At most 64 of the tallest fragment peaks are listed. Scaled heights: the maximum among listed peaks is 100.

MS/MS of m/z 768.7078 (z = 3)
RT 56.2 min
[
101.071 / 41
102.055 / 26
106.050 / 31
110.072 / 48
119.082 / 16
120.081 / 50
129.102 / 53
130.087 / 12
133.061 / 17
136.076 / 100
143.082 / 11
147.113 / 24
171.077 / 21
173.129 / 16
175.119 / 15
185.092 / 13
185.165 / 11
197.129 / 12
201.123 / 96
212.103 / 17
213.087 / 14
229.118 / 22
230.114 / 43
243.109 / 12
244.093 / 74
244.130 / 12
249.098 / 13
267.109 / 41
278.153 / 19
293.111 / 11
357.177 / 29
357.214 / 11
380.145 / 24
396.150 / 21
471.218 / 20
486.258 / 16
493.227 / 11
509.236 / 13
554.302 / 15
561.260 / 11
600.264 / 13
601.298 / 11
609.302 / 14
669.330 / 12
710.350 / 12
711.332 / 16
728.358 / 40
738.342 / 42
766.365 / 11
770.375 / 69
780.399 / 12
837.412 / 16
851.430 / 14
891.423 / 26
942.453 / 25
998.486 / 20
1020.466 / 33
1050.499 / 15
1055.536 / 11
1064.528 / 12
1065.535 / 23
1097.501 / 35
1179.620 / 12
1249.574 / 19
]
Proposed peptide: KDIENQYETQITQIEHEVS, secure, 99%
PTMs: none; Chemical formula: C98H154N26O38; Calculated mass: 2303.0917 Da; Mass error: +4.3 ppm; Organism: Homo sapiens; Precursor neutral mass: 2303.102 Da; Cleavage: one end was not made by the enzyme; Residues the ladder does not order: K1-D2, N5-Q6, T12-Q13, H16-E17
Fragment matches: imm. Q at 101.071, imm. E at 102.055, y1 at 106.050, imm. H at 110.072, imm. Y at 136.076, b2 at 244.130, y6++ at 357.177, b3 at 357.214, EHE internal at 396.150, y4 at 471.218, b4 at 486.258, IEHE internal at 509.236, b9++ at 561.260, y5 at 600.264, b6-H2O at 710.350, b6-NH3 at 711.332, b6 at 728.358, b7 at 891.423, y8 at 942.453, b8 at 1020.466, b17++ at 1050.499, y9 at 1055.536, b10 at 1249.574

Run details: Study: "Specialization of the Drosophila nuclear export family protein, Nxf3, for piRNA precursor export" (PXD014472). Source organism: Drosophila melanogaster. Digestion enzyme: trypsin. The peptide ions were fragmented by HCD; the mass spectrometer was Q Exactive HF.